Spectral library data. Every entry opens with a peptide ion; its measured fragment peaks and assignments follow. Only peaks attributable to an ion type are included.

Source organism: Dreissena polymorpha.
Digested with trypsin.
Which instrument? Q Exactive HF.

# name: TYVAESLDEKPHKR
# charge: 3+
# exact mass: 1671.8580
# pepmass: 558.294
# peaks
> 136.076 20 = Imm-Y
> 143.118 6 = int. VA-CO
> 171.113 10 = int. VA
> 173.092 5 = int. AE-CO
> 173.128 5 = int. SL-CO
> 175.119 14 = y1
> 201.086 7 = int. AE
> 201.123 3 = int. SL
> 235.119 2 = int. PH
> 237.123 100 = a2
> 265.118 26 = b2
> 270.108 5 = int. AES-H2O
> 288.118 6 = int. AES
> 300.155 3 = int. VAE
> 303.214 3 = y2
> 316.149 3 = int. SLD
> 363.213 3 = int. KPH
> 364.187 3 = b3
> 388.730 1 = y6-H2O 2+
> 440.272 2 = y3
> 455.245 4 = y7 2+
> 511.790 4 = y8 2+
> 537.326 39 = y4
> 555.306 8 = y9 2+
> 610.822 4 = y10-H2O 2+
> 619.826 6 = y10 2+
> 655.345 13 = y11 2+
> 665.421 10 = y5
> 704.880 9 = y12 2+
> 794.462 11 = y6
> 909.490 17 = y7
> 1022.572 5 = y8
> 1109.605 9 = y9
> 1238.646 3 = y10
> 1239.650 3 = y10 isotope
END
How sure: 99%